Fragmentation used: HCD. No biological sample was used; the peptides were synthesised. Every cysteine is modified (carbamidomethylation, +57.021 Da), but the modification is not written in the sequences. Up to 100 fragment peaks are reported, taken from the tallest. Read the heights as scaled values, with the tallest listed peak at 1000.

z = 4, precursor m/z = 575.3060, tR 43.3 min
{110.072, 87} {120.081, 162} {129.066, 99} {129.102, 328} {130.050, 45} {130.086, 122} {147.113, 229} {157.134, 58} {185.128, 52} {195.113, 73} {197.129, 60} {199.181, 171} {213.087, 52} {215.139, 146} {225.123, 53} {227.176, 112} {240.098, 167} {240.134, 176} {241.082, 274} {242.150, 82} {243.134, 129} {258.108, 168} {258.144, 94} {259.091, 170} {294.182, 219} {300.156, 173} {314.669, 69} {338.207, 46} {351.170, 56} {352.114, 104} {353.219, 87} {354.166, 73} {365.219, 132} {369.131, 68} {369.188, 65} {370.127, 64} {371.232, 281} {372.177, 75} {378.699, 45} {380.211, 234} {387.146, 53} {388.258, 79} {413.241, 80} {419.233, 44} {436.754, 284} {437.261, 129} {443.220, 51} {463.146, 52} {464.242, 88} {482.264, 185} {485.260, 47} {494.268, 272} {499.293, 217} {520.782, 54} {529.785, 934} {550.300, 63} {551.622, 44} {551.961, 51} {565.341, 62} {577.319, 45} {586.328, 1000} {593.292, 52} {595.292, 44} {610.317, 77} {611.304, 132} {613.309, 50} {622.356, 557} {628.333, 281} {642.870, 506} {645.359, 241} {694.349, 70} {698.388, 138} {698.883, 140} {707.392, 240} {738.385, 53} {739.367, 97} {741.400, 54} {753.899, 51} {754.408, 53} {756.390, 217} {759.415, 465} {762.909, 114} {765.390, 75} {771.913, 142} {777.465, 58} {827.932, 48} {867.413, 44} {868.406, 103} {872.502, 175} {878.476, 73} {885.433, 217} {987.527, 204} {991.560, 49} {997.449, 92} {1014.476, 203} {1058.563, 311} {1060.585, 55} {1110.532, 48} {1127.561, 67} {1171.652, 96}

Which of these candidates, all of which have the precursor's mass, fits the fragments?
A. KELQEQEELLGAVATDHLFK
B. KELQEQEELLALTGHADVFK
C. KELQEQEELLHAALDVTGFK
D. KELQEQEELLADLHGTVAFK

Which one? D, KELQEQEELLADLHGTVAFK.

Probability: 99%
Fragment matches: 110.072 imm(H), 120.081 imm(F), 129.102 y1-H2O, 130.086 y1-NH3, 147.113 y1, 157.134 LA-CO internal, 185.128 LA internal, 199.181 LL-CO internal, 215.139 EL-CO internal, 225.123 EL-H2O internal, 227.176 LL internal, 240.098 QE-H2O internal, 240.134 b2-H2O, 241.082 EE-H2O internal, 242.150 LQ internal, 243.134 EL internal, 258.108 QE internal, 258.144 b2, 259.091 EE internal, 294.182 y2, 300.156 LAD internal, 314.669 b5(2+), 353.219 b3-H2O, 354.166 EEL-H2O internal, 365.219 y3, 371.232 b3, 372.177 EEL internal, 378.699 b6(2+), 380.211 y7(2+), 413.241 LLAD internal, 419.233 TVAF internal, 436.754 y8(2+), 443.220 b7(2+), 482.264 b4-NH3, 485.260 y9-H2O(2+), 494.268 y9(2+), 499.293 b4, 520.782 y10-H2O(2+), 529.785 y10(2+), 565.341 y5, 577.319 y11-H2O(2+), 586.328 y11(2+), 610.317 b5-H2O, 611.304 b5-NH3, 622.356 y6, 628.333 b5, 642.870 y12(2+), 698.388 y13-H2O(2+), 698.883 y13-NH3(2+), 707.392 y13(2+), 738.385 b6-H2O, 739.367 b6-NH3, 741.400 y7-H2O, 756.390 b6, 759.415 y7, 762.909 y14-H2O(2+), 771.913 y14(2+), 868.406 b7-NH3, 872.502 y8, 885.433 b7, 987.527 y9, 997.449 b8-NH3, 1014.476 b8, 1058.563 y10, 1110.532 b9-NH3, 1127.561 b9, 1171.652 y11